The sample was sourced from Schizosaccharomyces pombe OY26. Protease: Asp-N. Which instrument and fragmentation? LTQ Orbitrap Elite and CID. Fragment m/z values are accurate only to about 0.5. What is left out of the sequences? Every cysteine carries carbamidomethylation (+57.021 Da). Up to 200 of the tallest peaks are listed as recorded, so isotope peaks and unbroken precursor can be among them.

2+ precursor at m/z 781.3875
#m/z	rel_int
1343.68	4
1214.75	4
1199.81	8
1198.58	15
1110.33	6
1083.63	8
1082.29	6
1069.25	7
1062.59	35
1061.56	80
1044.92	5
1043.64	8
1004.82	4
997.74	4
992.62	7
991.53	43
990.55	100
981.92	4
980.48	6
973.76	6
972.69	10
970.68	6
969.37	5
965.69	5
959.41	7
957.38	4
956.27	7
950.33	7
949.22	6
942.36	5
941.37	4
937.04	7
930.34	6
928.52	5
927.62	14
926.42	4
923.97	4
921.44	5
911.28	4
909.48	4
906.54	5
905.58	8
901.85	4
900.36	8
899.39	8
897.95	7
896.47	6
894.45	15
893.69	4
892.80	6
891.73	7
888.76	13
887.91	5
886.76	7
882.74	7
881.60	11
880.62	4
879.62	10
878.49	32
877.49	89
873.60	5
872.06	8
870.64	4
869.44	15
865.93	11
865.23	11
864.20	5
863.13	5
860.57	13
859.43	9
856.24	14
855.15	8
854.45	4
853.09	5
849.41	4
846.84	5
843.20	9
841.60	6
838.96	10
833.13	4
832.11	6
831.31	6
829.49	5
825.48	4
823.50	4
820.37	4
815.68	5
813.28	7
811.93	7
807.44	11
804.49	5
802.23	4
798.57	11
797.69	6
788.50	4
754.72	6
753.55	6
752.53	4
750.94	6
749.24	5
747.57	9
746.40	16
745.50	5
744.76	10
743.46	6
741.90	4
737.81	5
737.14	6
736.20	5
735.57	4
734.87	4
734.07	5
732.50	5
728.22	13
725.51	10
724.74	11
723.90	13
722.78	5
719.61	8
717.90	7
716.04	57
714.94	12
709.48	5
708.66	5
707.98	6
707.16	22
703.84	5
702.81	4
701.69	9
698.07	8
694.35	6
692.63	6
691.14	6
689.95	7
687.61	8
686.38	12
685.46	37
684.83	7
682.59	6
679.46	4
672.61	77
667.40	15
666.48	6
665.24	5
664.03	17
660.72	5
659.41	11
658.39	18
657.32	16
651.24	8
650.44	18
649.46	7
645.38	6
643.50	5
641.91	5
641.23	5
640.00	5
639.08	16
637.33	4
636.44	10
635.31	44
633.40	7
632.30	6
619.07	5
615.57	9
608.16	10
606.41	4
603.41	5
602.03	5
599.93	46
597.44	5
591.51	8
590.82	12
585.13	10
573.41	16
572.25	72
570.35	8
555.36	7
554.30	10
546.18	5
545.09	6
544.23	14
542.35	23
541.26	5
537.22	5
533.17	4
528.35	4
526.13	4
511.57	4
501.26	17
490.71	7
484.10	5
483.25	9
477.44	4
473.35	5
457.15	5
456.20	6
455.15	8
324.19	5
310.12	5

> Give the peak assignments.
y5 (635.31), y7 (877.49), y8 (990.55), y9 (1061.56), y10 (1198.58), y10^2 (599.93), y11^2 (650.44), y12^2 (723.90), b4 (501.26), b5 (572.25), b6 (685.46), b7 (798.57), b8 (927.62), b9 (1083.63), b11 (1343.68), b11^2 (672.61), b12^2 (716.04), y6-H2O (746.40), y7-H2O (859.43), b4-H2O (483.25), b5-H2O (554.30), b6-H2O (667.40), b8-H2O (909.48), a5 (544.23), a6 (657.32), b5+i (573.41), y5+i (636.44), b6+i (686.38), y6-H2O+i (747.57), y7+i (878.49), b8+i (928.52), y8+i (991.53), y9+i (1062.59)

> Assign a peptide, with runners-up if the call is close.
DFTHAILERMESL
P(correct): 0.99
Competing matches: none

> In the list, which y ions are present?
y5, y7, y8, y9, y10, y11 and y12.

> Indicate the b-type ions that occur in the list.
b4, b5, b6, b7, b8, b9, b11 and b12.